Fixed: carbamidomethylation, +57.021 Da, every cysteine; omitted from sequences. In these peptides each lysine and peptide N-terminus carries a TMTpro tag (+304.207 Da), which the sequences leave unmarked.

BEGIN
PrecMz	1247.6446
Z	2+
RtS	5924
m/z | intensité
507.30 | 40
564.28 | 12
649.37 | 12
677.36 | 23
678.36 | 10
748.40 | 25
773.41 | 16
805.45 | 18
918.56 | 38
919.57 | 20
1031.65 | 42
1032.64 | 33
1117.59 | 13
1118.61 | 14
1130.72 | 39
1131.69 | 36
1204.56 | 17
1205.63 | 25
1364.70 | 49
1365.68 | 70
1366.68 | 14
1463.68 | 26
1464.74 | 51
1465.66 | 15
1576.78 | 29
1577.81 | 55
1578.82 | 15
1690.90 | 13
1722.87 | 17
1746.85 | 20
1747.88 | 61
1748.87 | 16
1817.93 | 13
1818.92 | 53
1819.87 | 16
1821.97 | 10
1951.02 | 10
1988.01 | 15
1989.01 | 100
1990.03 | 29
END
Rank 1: SDGIAGLLVCSGSAEVEELAGR (confident, 99%)
Mods: only the fixed ones
Elemental formula: C98[13C]7H177N27[15N]2O38S
Error: +1.6 ppm
Intensity explained: 45%
Bonds covered: 11 of 21
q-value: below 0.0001
Organism: Streptomyces formicae
Stretches of unproven order: S1-D2, G12-E15, V16-R22
Peak annotations: 507.30 = b2; 564.28 = b3; 649.37 = a4; 677.36 = b4; 678.36 = b4 13C; 748.40 = b5; 773.41 = y7; 805.45 = b6; 918.56 = b7; 919.57 = b7 13C; 1031.65 = b8; 1032.64 = b8 13C; 1117.59 = y11; 1130.72 = b9; 1204.56 = y12; 1364.70 = y13; 1463.68 = y14; 1576.78 = y15; 1746.85 = y17; 1817.93 = y18; 1988.01 = y20

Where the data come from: Sample source (organism): Streptomyces formicae. The proteins were cleaved with trypsin. Fragmentation: CID; instrument: Orbitrap Eclipse. MS2 resolution: low (0.5 m/z tolerance).